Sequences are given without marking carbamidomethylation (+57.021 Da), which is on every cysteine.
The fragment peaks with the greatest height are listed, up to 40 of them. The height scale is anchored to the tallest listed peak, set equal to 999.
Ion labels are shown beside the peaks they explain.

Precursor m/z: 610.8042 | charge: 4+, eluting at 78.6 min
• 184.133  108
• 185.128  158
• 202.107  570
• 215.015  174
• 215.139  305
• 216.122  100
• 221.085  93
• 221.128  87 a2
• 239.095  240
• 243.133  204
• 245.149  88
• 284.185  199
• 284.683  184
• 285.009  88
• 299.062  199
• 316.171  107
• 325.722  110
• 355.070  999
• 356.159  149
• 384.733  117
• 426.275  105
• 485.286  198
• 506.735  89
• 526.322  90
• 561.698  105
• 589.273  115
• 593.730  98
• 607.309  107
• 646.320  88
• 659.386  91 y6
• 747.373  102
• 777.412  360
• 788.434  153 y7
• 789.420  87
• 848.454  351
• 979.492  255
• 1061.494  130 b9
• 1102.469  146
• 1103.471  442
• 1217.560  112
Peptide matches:
  FTAQRENVDWEYLEGAWVVK, probability 60%
Measured neutral mass: 2439.188 Da

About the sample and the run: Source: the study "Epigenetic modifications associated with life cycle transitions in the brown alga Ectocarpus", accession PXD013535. This sample is of Ectocarpus siliculosus origin. Peptides were generated by digestion with trypsin. Instrument: Q Exactive HF-X; fragmentation: HCD.